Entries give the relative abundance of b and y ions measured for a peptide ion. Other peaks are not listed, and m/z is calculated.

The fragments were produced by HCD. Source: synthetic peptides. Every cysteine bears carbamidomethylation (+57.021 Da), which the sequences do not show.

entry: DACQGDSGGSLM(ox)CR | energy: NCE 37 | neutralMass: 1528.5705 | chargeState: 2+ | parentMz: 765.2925
mass  relative abundance [%]  Ion
175.119  35  y1
187.071  84  b2
335.150  63  y2
347.102  100  b3
475.161  5  b4
482.185  44  y3
532.182  12  b5
595.269  23  y4
682.301  26  y5
739.323  40  y6
796.344  79  y7
883.376  81  y8
998.403  26  y9
1055.424  91  y10
1183.483  23  y11

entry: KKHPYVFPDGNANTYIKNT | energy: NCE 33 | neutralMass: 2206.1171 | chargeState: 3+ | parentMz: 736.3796
mass  relative abundance [%]  Ion
120.066  11  y1
129.102  100  b2 2+
234.108  14  y2
257.197  17  b2
327.690  5  b5 2+
362.203  37  y3
377.224  7  b6 2+
394.256  15  b3
450.758  14  b7 2+
475.287  12  y4
499.285  3  b8 2+
548.275  2  y10 2+
556.798  4  b9 2+
585.309  3  b10 2+
638.351  7  y5
642.330  8  b11 2+
654.315  7  y12 2+
677.849  8  b12 2+
734.870  5  b13 2+
739.398  5  y6
753.441  17  b6
777.383  3  y14 2+
785.394  7  b14 2+
853.441  10  y7
858.915  4  y15 2+
866.926  5  b15 2+
900.509  20  b7
907.441  3  y16 2+
923.468  3  b16 2+
924.479  7  y8
1112.589  4  b9
1307.623  6  y12

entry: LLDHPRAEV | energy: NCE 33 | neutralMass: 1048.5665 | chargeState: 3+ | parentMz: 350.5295
mass  relative abundance [%]  Ion
118.086  4  y1
354.693  13  y6 2+
412.206  4  y7 2+
468.749  2  y8 2+
474.267  5  y4
571.320  100  y5
708.379  13  y6
823.406  5  y7

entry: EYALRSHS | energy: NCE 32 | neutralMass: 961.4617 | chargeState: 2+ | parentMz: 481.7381
mass  relative abundance [%]  Ion
106.050  3  y1
243.109  7  y2
293.113  17  b2
330.141  9  y3
335.685  14  y6 2+
364.150  4  b3
417.217  23  y7 2+
429.217  24  b7 2+
486.242  21  y4
599.326  31  y5
633.336  5  b5
670.363  100  y6
720.367  8  b6
833.426  19  y7

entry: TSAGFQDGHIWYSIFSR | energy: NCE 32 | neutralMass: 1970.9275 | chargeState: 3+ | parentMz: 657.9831
mass  relative abundance [%]  Ion
175.119  15  y1
189.087  28  b2
262.151  4  y2
409.219  29  y3
522.303  11  y4
604.814  5  y9 2+
609.336  38  y5
633.325  12  y10 2+
690.838  18  y11 2+
754.868  13  y12 2+
772.399  42  y6
828.402  19  y13 2+
856.913  54  y14 2+
892.431  54  y15 2+
935.947  20  y16 2+
958.478  100  y7
1071.562  51  y8
1208.621  7  y9
1265.643  14  y10
1380.670  15  y11

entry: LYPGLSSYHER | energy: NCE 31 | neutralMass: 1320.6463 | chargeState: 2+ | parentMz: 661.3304
mass  relative abundance [%]  Ion
175.119  3  y1
277.155  4  b2
304.162  2  y2
389.678  2  y6 2+
441.220  3  y3
446.220  3  y7 2+
474.730  6  y8 2+
523.257  100  y9 2+
604.284  4  y4
604.788  5  y10 2+
691.316  8  y5
778.348  23  y6
891.432  7  y7
948.453  17  y8
1045.506  34  y9

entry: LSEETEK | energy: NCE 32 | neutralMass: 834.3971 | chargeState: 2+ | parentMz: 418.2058
mass  relative abundance [%]  Ion
147.113  30  y1
201.123  13  b2
276.155  13  y2
377.203  27  y3
506.246  18  y4
635.288  27  y5
722.320  100  y6

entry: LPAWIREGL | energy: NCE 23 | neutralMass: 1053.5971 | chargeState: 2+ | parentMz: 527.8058
mass  relative abundance [%]  Ion
211.144  10  b2
282.181  6  b3
422.737  3  y7 2+
462.259  2  b8 2+
468.261  6  b4
471.264  100  y8 2+
474.267  5  y4
581.345  2  b5
587.351  13  y5
773.430  15  y6
844.468  29  y7
941.520  11  y8

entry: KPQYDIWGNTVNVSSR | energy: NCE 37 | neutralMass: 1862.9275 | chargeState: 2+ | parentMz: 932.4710
mass  relative abundance [%]  Ion
175.119  23  y1
226.155  27  b2
262.151  6  y2
349.183  21  y3
354.214  13  b3
448.251  8  y4
517.277  7  b4
562.294  8  y5
632.304  17  b5
661.363  8  y6
745.388  11  b6
762.410  11  y7
876.453  12  y8
933.475  76  y9
1102.532  5  b9
1119.554  100  y10
1232.638  47  y11
1347.665  34  y12
1510.729  44  y13
1638.787  11  y14
1735.840  16  y15

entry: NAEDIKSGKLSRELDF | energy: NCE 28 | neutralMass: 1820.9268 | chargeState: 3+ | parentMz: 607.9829
mass  relative abundance [%]  Ion
166.086  32  y1
186.087  28  b2
281.113  7  y2
315.130  11  b3
430.157  5  b4
440.232  4  y7 2+
472.246  2  b9 2+
528.788  4  b10 2+
532.790  2  y9 2+
576.306  14  y10 2+
640.354  14  y11 2+
679.341  4  y5
696.896  26  y12 2+
714.876  4  b13 2+
754.409  47  y13 2+
766.373  14  y6
771.418  7  b14 2+
818.931  100  y14 2+
828.931  18  b15 2+
854.449  33  y15 2+
879.457  12  y7
943.484  2  b9
1064.573  4  y9
1151.605  7  y10

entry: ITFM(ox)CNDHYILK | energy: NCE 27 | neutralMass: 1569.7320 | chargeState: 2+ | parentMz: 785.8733
mass  relative abundance [%]  Ion
147.113  48  y1
215.139  24  b2
260.197  48  y2
373.281  18  y3
536.344  9  y4
599.736  18  b9 2+
605.273  39  y9 2+
673.403  18  y5
678.807  100  y10 2+
729.331  76  y11 2+
902.473  9  y7
1035.402  6  b8
1062.504  48  y8
1198.466  21  b9
1209.539  18  y9
1311.550  21  b10
1356.608  9  y10
1424.634  9  b11

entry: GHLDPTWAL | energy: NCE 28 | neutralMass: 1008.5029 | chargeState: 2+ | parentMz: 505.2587
mass  relative abundance [%]  Ion
132.102  85  y1
195.088  11  b2
203.139  82  y2
308.172  12  b3
311.153  7  b6 2+
389.218  6  y3
404.193  19  b7 2+
423.199  50  b4
439.711  18  b8 2+
520.251  5  b5
621.299  100  b6
807.378  98  b7
878.416  60  b8